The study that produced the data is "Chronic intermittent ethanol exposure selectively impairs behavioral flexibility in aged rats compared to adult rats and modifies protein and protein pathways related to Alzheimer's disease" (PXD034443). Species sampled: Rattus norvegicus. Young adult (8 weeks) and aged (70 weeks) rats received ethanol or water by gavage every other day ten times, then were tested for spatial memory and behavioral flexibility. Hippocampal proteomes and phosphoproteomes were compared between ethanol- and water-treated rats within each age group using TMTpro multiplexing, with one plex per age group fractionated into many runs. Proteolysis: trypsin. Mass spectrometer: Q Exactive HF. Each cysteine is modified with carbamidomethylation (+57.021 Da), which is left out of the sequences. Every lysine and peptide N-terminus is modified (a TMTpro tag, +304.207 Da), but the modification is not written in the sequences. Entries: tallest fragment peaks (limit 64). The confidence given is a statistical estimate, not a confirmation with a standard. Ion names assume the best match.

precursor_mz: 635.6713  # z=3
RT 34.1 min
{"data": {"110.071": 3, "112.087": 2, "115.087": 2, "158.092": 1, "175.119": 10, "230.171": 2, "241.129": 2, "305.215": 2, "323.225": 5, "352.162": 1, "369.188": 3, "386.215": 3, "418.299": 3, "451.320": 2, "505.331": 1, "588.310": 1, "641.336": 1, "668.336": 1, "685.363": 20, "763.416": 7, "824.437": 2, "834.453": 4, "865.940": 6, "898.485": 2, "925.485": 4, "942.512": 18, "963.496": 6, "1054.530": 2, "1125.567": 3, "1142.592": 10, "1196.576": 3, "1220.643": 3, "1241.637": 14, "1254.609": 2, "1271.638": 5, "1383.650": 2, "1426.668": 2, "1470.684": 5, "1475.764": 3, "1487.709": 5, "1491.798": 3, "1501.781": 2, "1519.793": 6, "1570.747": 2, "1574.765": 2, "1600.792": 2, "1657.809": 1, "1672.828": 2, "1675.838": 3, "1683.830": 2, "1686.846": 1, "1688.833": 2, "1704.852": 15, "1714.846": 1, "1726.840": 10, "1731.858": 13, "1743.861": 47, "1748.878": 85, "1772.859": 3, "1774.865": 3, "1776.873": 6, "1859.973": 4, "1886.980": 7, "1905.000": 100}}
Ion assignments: y1 +R = 175.119; y3 +PN = 386.215; y5 +TT = 588.310; y6 +P = 685.363; y8 +TR = 942.512; y10 +AE = 1142.592; y11 +E = 1271.638; y13 +SE = 1487.709; b1 +L = 418.299; b2 +S = 505.331; b4 +EE = 763.416; b5 +A = 834.453; b6 +E = 963.496; b8 +TR = 1220.643; b11 +PTT = 1519.793; b13++ +PN = 865.940; y1-NH3 = 158.092; y3-NH3 = 369.188; y6-NH3 = 668.336; y7-NH3 = 824.437; y8-NH3 = 925.485; y9-NH3 = 1054.530; y10-NH3 = 1125.567; y11-NH3 = 1254.609; y12-NH3 = 1383.650; y13-NH3 = 1470.684; b11-H2O = 1501.781; a11 = 1491.798; precursor = 1905.000; R-NH3 immonium = 112.087; cleaved tag = 305.215
Match: LSEEAETRPTTPNR, 99%
Modified residues: only the fixed ones | Monoisotopic mass: 1903.9924 Da | Explained intensity: 49% | Backbone bonds with an ion: 10 of 13